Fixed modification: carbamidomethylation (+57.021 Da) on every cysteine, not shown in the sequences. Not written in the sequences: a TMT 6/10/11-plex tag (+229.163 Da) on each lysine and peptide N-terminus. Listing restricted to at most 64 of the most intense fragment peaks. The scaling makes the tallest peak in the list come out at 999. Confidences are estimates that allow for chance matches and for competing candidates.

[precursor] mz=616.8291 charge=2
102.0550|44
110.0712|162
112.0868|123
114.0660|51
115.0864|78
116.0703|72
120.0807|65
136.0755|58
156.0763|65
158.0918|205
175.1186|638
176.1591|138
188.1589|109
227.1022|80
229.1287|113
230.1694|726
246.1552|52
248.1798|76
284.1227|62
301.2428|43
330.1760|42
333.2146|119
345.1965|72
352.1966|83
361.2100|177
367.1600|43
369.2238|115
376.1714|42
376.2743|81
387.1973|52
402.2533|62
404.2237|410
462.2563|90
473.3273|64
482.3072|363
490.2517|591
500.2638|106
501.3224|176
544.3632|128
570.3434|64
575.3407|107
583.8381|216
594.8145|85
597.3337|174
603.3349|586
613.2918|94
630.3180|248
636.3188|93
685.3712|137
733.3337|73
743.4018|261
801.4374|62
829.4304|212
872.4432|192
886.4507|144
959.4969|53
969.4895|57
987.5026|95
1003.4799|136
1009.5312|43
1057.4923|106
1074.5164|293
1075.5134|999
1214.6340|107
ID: MELPEGTAR (confidence 0.99)
Molecular formula: C49[13C]4H90N13[15N]O17S | Calculated monoisotopic mass: 1231.6434 Da | Precursor mass error: +0.2 ppm | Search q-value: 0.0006 | Source protein: AAA+ ATPase domain-containing protein (NEMVEDRAFT_v1g244806, A7SF03) | Residues: 2202-2210 | Protein's organism: Nematostella vectensis | Observed mass: 1231.644 Da | Residues the ladder does not order: P4-E5
Identified fragments: imm. E (102.06), imm. R-NH3 (112.09), y(1)-NH3 (158.09), y(1) (175.12), PE internal (227.10), y(2)-NH3 (229.13), tag ion (230.17), y(2) (246.16), PEG internal (284.12), y(3)-NH3 (330.18), a(1) (333.21), b(1) (361.21), y(4)-NH3 (387.20), y(4) (404.22), a(2) (462.26), b(2) (490.25), a(3) (575.34), b(3) (603.33), y(6)-NH3 (613.29), y(6) (630.32), y(7) (743.40), a(5) (801.44), b(5) (829.43), y(8) (872.44), b(6) (886.45), a(7) (959.50), b(7)-H2O (969.49), b(7) (987.50)

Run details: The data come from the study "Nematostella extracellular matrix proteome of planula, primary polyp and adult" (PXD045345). The sample is from Nematostella vectensis. Conditions of this sample: material: decellularized mesoglea (extracellular matrix). The digest was prepared with trypsin. Spectrometer: Q Exactive.